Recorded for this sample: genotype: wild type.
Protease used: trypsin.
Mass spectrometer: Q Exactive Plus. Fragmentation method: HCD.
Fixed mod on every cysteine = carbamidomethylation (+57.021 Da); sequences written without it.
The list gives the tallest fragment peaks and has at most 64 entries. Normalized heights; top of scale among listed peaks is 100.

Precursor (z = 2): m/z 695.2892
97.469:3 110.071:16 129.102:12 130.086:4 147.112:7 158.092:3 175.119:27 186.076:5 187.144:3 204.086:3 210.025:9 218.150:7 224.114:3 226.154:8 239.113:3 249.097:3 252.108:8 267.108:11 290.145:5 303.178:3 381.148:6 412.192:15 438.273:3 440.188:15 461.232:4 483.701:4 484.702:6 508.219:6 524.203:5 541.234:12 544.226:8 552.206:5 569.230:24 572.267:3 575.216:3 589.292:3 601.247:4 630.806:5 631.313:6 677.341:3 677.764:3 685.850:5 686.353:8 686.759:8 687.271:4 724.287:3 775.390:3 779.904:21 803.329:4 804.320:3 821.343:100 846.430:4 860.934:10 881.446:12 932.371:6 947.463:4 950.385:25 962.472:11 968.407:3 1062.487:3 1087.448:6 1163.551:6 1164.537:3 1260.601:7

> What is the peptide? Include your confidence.
- STNHEPSEMSN[Deamidated]R	0.99

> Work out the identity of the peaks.
| m/z | ion |
|---|---|
| 175.12 | y1 |
| 290.15 | y2 |
| 508.22 | y4 |
| 724.29 | y6 |
| 821.34 | y7 |
| 950.39 | y8 |
| 1087.45 | y9 |
| 544.23 | y9^2 |
| 601.25 | y10^2 |
| 440.19 | b4 |
| 569.23 | b5 |
| 158.09 | y1-NH3 |
| 803.33 | y7-H2O |
| 804.32 | y7-NH3 |
| 932.37 | y8-H2O |
| 552.21 | b5-NH3 |
| 412.19 | a4 |
| 541.23 | a5 |
| 224.11 | int. NH-CO |
| 239.11 | int. HE-CO |
| 249.10 | int. HE-H2O |
| 252.11 | int. NH |
| 267.11 | int. HE |
| 381.15 | int. NHE |
| 110.07 | immonium H |

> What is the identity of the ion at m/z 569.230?
The ion b5 accounts for m/z 569.230: the first 5 residues (STNHE), charge 1+.

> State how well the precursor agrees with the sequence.
Theory gives m/z 695.2886; the error is then +0.9 ppm.